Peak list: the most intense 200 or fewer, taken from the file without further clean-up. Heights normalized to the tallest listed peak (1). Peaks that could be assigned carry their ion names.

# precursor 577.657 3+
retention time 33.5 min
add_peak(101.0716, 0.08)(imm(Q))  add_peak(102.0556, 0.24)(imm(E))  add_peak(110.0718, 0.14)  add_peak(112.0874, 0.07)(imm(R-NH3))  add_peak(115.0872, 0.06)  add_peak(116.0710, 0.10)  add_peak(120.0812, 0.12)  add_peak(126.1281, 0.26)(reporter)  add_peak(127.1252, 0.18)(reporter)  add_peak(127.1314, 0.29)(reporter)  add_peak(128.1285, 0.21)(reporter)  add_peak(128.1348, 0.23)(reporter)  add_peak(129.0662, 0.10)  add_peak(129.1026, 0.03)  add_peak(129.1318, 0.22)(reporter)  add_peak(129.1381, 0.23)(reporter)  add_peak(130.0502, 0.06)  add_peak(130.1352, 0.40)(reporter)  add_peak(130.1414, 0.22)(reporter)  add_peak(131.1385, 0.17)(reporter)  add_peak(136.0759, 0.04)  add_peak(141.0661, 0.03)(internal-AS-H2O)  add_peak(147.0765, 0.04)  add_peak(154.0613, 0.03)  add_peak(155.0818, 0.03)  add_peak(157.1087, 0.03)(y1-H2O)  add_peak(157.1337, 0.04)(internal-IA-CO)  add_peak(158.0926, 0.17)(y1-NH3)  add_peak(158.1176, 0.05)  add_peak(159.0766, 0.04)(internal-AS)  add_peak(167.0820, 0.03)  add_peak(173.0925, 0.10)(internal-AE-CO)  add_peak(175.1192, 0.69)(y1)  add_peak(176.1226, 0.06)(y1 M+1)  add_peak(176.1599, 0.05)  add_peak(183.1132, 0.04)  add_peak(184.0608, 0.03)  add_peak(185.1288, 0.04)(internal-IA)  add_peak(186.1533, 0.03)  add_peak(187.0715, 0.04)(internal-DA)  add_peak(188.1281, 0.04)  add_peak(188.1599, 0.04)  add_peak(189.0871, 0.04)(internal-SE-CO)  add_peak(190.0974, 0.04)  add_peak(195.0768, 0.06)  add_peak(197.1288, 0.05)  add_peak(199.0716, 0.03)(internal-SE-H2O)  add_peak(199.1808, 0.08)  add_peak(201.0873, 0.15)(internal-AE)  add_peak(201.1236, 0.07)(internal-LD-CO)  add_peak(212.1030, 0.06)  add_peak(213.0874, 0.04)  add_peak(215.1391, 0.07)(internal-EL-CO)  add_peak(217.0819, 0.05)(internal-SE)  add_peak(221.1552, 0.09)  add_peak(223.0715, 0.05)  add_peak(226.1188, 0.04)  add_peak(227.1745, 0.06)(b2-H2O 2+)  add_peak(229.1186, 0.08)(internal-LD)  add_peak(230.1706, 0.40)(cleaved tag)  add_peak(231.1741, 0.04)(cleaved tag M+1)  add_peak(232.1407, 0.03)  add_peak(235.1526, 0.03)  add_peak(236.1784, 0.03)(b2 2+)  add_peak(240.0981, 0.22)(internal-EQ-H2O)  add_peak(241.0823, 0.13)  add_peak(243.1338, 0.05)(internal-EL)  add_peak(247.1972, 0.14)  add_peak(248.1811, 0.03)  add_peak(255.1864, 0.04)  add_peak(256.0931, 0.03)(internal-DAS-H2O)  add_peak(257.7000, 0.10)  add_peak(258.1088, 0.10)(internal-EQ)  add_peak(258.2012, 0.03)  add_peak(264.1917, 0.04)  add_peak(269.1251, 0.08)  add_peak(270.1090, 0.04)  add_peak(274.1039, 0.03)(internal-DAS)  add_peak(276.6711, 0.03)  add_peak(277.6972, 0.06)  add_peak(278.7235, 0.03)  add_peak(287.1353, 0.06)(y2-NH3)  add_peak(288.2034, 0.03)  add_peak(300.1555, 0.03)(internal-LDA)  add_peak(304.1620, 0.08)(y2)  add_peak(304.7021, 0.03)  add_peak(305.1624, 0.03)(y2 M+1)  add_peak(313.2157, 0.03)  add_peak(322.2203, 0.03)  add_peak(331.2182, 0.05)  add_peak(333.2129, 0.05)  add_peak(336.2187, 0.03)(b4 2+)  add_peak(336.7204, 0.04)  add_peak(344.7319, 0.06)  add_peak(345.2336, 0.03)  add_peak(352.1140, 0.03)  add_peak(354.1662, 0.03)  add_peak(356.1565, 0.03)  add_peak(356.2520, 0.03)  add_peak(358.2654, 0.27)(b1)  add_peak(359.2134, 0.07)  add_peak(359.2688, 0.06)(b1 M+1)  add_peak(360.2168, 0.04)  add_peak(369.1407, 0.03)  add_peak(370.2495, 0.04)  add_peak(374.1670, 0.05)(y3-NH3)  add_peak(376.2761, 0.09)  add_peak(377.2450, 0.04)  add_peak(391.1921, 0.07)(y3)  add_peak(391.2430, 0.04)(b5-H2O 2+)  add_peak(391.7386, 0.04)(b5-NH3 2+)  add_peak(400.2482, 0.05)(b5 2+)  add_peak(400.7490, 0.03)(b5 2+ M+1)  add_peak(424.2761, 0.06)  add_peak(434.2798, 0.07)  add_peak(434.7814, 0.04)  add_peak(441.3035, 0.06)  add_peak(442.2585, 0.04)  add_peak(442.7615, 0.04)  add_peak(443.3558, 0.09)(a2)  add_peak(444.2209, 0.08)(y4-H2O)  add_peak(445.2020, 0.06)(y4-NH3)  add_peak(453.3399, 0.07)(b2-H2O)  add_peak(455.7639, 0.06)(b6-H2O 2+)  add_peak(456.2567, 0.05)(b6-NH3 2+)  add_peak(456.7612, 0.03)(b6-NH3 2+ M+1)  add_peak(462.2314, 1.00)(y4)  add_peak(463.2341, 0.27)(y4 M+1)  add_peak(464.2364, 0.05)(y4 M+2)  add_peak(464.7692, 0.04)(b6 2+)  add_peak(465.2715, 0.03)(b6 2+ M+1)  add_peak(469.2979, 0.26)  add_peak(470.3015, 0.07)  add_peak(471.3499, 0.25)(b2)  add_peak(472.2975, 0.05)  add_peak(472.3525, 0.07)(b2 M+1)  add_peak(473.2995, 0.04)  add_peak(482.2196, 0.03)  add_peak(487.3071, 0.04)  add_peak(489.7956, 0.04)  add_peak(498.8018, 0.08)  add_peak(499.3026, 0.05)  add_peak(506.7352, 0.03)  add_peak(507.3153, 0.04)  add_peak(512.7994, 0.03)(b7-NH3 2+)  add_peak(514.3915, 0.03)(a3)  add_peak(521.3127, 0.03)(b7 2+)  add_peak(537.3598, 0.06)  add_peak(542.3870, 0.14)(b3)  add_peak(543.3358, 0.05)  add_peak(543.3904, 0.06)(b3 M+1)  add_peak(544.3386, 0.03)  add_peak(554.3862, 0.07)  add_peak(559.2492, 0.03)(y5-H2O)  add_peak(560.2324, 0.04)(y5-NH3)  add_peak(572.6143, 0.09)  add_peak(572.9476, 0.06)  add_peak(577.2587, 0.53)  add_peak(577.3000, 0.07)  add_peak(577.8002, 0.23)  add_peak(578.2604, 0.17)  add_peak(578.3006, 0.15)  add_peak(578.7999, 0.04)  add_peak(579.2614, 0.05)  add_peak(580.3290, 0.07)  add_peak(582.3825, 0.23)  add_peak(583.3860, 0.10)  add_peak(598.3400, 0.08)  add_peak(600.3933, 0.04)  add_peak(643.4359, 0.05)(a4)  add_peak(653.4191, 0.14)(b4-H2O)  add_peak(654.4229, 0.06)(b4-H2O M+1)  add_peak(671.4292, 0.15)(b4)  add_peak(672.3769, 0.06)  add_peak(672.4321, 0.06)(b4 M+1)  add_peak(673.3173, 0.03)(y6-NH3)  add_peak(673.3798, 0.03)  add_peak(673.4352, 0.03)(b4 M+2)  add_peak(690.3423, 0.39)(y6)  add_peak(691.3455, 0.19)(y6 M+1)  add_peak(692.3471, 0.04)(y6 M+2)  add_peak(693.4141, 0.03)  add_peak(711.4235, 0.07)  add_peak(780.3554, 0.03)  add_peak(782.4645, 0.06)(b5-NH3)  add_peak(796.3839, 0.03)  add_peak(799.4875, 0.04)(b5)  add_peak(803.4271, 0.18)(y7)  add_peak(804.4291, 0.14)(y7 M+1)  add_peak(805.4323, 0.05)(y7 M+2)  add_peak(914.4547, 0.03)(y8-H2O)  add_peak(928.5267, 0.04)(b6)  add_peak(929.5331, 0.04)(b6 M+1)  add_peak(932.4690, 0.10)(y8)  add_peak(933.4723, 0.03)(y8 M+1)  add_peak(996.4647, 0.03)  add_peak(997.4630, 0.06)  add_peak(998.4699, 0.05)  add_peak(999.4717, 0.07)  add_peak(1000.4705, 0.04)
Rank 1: [TMT6plex]-KIAEQELLDASER
How sure: fairly confident, 90%
Could also be: K[TMT6plex]IAEQELLDASER (doubtful, 10%)
These differ only in where the modification sits.
Modified residues: a TMT 6/10/11-plex tag on the N-terminus; Calculated mass: 1729.9413 Da; Matched intensity: 61%; Order not shown by the fragments: L8-D9

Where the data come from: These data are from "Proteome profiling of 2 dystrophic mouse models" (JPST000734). Organism: Mus musculus. The protease here was trypsin. Fragment spectra were generated by HCD and measured on Q Exactive.